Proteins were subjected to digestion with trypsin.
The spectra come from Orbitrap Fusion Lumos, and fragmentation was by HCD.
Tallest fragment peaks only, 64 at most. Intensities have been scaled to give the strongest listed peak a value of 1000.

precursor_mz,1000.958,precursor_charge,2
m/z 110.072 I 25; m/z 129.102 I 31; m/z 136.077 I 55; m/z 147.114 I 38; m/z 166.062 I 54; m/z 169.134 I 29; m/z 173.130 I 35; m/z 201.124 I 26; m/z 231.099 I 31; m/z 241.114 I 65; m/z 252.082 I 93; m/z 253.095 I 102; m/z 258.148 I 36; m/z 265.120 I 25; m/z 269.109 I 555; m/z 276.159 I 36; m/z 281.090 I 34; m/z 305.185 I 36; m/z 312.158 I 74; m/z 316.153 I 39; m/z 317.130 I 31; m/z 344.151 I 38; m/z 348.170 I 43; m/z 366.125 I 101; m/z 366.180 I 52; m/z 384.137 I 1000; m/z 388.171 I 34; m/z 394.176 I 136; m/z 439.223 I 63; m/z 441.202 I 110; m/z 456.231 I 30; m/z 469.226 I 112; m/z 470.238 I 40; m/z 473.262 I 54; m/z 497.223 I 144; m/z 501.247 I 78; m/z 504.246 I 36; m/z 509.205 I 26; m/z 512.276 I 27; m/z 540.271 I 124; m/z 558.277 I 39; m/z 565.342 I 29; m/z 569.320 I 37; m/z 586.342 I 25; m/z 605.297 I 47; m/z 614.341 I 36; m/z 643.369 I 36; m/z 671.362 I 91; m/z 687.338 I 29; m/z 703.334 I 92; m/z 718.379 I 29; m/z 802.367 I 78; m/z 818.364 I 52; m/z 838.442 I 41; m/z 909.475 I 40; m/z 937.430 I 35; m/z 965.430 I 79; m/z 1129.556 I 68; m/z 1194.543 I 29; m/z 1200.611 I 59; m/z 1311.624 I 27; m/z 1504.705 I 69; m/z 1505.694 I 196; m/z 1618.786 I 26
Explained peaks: y1+ +K 147.114, y2+ +E 276.159, y3+ +Y 439.223, y4+ +T 540.271, y5+ +Y 703.334, y6+ +D 818.364, y7+ +F 965.430, y12+ 1504.705, b2+ +MH 269.109, b3+ +D 384.137, b4+ +I 497.223, y1-H2O+ 129.102, y2-H2O+ 258.148, b3-H2O+ 366.125, a2+ 241.114, a4+ 469.226, HD internal 253.095, YT internal 265.120, PVD internal 312.158, HDI internal 366.180, PVDE internal 441.202, PVDEVF internal 687.338, imm H 110.072, imm Y 136.077
Best hit: MHDIPVDEVFDYTYEK [99%]
PTMs: none | Formula: C91H129N19O30S | Monoisotopic mass: 1999.8873 Da | Share of listed intensity explained: 62% | Bonds covered: 10 of 15 | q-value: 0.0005 | Precursor neutral mass: 1999.901 Da